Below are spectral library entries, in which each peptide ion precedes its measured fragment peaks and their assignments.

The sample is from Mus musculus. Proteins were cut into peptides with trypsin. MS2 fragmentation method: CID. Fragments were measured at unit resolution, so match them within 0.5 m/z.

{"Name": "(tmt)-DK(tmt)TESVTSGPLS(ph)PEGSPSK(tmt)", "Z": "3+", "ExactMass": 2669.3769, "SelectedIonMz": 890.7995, "mzs": [560.4,561.4,605.4,610.6,634.1,645.4,647.5,654.3,682.3,683.1,704.4,787.8,813.3,822.2,838.4,846.4,852.5,858.5,873.2,879.1,930.5,931.7,935.3,984.4,998.6,1007.1,1047.4,1363.7,1364.7], "intensities": [6,2,1,1,1,1,1,3,1,3,3,4,2,27,3,2,15,100,1,4,10,6,2,3,1,1,5,1,1], "assignment": ["y3","y3 isotope","","","","","","","","","y5","b11++","","b12-H3PO4++","","","","precursor-H3PO4+++","","","y7","","b14-H3PO4++","","","","","",""]}
Assignment confidence: almost certain

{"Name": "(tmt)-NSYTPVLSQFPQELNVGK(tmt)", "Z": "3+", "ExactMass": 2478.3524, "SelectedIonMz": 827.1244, "mzs": [376.2,433.2,434.1,446.3,502.7,532.3,537.2,546.1,548.5,557.3,594.1,601.1,610.3,630.8,646.1,647.1,683.8,695.0,704.7,732.2,738.2,759.4,761.3,777.9,787.7,791.9,794.0,794.7,795.5,796.2,800.5,805.8,809.6,811.8,813.9,815.4,817.9,820.5,851.6,860.5,861.3,888.3,891.2,892.6,917.4,950.2,974.4,998.0,1004.3,1005.4,1015.1,1023.7,1024.4,1026.1,1052.4,1091.4,1096.4,1113.4,1114.5,1219.3,1220.4,1260.5,1366.4,1367.4], "intensities": [13,67,8,4,19,16,8,9,11,52,5,9,9,30,25,5,87,26,10,4,11,19,22,5,4,78,5,5,8,5,11,13,14,8,5,13,16,6,5,12,8,6,16,8,25,4,11,6,15,8,7,68,100,4,16,8,5,45,26,15,8,11,24,18], "assignment": ["y1","y2","y2 isotope","","b7++","y3","","","","y8++","b3","b9-H2O++","b9++","y9++","y4","y4 isotope","b10++","y10++ or b4","","b11++","y11++","y5","","","","","","y12++","","b12++","","","","","","","","","","b13++","","y6","b6","y14++","b14++","","b15++","","b7","b7 isotope","","","b16++","","b17++","b8","y8-NH3","y8","y8 isotope","b9","b9 isotope","y9","b10","b10 isotope"]}
Assignment confidence: almost certain

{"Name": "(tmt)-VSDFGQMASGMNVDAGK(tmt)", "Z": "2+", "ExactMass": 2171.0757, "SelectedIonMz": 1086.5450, "mzs": [329.2,376.3,433.3,504.3,505.3,531.3,532.2,619.3,620.3,678.3,679.3,717.2,718.3,735.2,832.3,833.4,863.3,864.3,963.4,994.3,995.4,1008.4,1020.4,1021.4,1034.6,1055.1,1059.4,1064.2,1065.4,1066.6,1069.3,1071.9,1078.3,1107.4,1108.5,1152.5,1153.6,1178.4,1179.6,1210.6,1309.6,1310.8,1340.5,1341.6,1438.7,1454.6,1455.6,1494.7,1495.7,1553.7,1554.7,1641.7,1642.7,1643.7,1652.6,1668.7,1669.7,1670.9,1739.6,1740.7,1757.8,1797.7,1844.7,1943.7], "intensities": [8,6,13,78,26,67,21,22,7,11,6,9,9,9,17,10,20,15,6,19,21,11,17,22,7,7,8,6,27,23,17,8,78,25,27,11,16,18,27,6,11,23,7,15,5,6,12,11,19,5,20,21,75,14,5,25,100,24,7,17,7,10,29,8], "assignment": ["b1","y1","y2","y3","y3 isotope","b3","b3 isotope","y4","y4 isotope","b4","b4 isotope","b5-H2O","y5","b5","y6","y6 isotope","b6","","y7","b7","","","y8","","","","","","b8","b8 isotope","","","precursor-NH3++","y9","","b9","","y10","","","y11","","b11","","","b12","","y13","","b13","","y14","","","","b14","","","","","","","",""]}
Assignment confidence: almost certain